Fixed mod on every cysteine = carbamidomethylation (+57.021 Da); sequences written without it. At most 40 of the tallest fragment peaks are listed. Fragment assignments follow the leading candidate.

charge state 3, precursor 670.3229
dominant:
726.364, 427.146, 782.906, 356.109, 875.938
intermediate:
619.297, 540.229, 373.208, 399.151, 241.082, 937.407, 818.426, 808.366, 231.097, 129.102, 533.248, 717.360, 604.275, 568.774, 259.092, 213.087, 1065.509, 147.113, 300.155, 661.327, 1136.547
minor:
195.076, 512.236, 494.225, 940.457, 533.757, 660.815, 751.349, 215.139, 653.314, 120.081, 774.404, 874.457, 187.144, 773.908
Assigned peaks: Imm-F at 120.081, y1-18 at 129.102, y1 at 147.113, int. LT-28 at 187.144, int. LT at 215.139, a2 at 231.097, b2-18 at 241.082, b2 at 259.092, int. DAL at 300.155, b3-18 at 356.109, y3 at 373.208, b4-18 at 427.146, b5-18 at 540.229, y10^2+ at 568.774, y5 at 604.275, y11^2+ at 619.297, b6-18 at 653.314, y12-18^2+ at 660.815, y13-18^2+ at 717.360, y13^2+ at 726.364, y6 at 751.349, y14-18^2+ at 773.908, y14-18^2+ iso1 at 774.404, y14^2+ at 782.906, y7 at 808.366, y15^2+ at 818.426, y16^2+ at 875.938, y8 at 937.407, y17^2+ at 940.457, y9 at 1065.509, y10 at 1136.547
First choice: EEDALLTTAKEGFACPEK (high, 99%)
Modified residues: only the fixed ones
Theoretical neutral mass: 2007.9459 Da
Explained intensity: 89%
Residues the ladder does not order: L6-T7, A14-C15, P16-E17

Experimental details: Experimental condition: run type: standard. Peptides were fragmented with HCD. Material: synthetic peptides.